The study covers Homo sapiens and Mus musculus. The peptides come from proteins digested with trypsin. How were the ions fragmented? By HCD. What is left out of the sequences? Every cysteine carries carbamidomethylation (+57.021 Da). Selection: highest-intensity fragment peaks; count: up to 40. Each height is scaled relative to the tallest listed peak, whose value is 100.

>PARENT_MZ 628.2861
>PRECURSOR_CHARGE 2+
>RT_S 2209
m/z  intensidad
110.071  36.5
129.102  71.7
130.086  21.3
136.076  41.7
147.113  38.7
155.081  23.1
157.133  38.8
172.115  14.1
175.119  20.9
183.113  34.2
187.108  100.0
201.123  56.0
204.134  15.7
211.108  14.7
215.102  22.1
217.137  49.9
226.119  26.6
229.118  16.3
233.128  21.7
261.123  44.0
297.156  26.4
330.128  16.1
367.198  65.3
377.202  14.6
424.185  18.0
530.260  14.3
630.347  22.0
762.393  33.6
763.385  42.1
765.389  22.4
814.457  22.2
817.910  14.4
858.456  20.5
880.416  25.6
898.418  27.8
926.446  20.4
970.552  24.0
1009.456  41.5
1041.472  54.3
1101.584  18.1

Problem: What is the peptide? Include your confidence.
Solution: {"DVDYSDALTEK": 0.99}

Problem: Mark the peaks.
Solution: 187.11 -> a_2+, 129.10 -> y_1-H2O+, 1041.47 -> y_9+, 763.39 -> y_7+, 136.08 -> imm Y, 147.11 -> y_1+, 215.10 -> b_2+, 130.09 -> y_1-NH3+, 926.45 -> y_8+, 330.13 -> b_3+, 377.20 -> y_3+

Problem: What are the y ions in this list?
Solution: y1, y3, y7, y8 and y9.

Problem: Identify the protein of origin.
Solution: SWI/SNF-related matrix-associated actin-dependent regulator of chromatin subfamily A member 2 (SMARCA2, P51531, Homo sapiens), residues 1313 to 1323; it is shared, with other genes numbering 1.

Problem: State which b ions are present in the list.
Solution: b2 and b3.

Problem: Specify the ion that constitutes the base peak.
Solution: The identity of the m/z 187.108 peak is a_2+: the first 2 residues (DV), charge 1+, minus CO.